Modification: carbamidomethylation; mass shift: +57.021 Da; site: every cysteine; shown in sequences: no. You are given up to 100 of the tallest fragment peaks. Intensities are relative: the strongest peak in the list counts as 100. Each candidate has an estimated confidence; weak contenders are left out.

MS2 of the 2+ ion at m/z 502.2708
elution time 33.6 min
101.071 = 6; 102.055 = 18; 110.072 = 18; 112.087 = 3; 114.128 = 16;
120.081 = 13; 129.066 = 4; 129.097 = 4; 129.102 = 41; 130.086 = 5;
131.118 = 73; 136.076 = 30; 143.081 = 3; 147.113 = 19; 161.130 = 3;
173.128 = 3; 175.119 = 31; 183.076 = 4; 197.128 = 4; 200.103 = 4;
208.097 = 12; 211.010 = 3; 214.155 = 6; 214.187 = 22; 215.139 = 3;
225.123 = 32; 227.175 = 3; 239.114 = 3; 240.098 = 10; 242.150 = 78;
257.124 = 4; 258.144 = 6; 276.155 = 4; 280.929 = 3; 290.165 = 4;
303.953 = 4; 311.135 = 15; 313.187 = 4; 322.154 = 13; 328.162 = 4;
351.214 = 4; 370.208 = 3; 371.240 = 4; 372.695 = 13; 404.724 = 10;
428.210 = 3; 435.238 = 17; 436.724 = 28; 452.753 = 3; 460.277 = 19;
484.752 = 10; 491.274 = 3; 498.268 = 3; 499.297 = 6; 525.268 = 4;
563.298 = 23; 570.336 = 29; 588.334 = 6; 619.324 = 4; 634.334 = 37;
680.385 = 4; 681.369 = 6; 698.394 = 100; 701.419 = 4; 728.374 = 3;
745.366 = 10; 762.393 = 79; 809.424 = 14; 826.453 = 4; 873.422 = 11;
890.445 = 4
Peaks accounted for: 175.119 y1 | 322.154 y2 | 435.238 y3 | 563.298 y4 | 634.334 y5 | 762.393 y6 | 890.445 y7 | 242.150 b2 | 370.208 b3 | 371.240 y3-CH4SO | 499.297 y4-CH4SO | 570.336 y5-CH4SO | 698.394 y6-CH4SO | 745.366 y6-NH3 | 826.453 y7-CH4SO | 873.422 y7-NH3 | 225.123 b2-NH3 | 214.155 a2 | 313.187 AQL internal | 328.162 QQA internal | 101.071 imm. Q | 112.087 imm. R-NH3
Match: LQQAQLM[Oxidation]R
Match probability: 95%
Other possibilities: LQQAQM[Oxidation]LR [5%]
Modified residues: oxidation on M7
Precursor error: -1.0 ppm
Intensity explained: 50%
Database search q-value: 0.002
Observed mass: 1002.527 Da

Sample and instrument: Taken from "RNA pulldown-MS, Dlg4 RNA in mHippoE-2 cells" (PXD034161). The sample derives from Mus musculus. Sample details: strain: mHippoE-2; material: hippocampal cell line lysate; extract: RNA pulldown, streptavidin-agarose, biotin elution. Proteolysis: trypsin. Mass spectrometer used: Q Exactive HF.